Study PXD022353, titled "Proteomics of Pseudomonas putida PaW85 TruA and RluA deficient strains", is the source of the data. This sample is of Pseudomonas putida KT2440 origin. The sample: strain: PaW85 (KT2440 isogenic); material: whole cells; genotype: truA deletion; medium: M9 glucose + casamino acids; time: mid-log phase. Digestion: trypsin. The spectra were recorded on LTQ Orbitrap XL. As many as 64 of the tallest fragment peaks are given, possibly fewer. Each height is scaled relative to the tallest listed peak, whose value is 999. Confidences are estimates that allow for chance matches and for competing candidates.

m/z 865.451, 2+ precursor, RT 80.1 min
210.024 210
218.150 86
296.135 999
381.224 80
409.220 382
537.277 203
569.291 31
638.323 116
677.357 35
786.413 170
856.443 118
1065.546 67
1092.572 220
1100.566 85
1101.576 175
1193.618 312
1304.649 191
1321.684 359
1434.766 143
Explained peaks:
218.150 y2
677.357 y6
1092.572 y11
1193.618 y12
1321.684 y13
1434.766 y14
786.413 y15²⁺
296.135 b3
409.220 b4
537.277 b5
638.323 b6
1304.649 y13-NH3
381.224 a4
856.443 prec-H2O²⁺
Best hit: TGHIQTGGSTITMQVAK
ID confidence: 0.90
Calculated mass: 1728.8829 Da
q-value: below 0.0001
From protein: Penicillin-binding protein 1A (mrcA, Q88CU6)
Location: 112-128
Organism: Pseudomonas putida
Measured neutral mass: 1728.887 Da
Order not shown by the fragments: T1-G2, G7-I11, T12-V15, A16-K17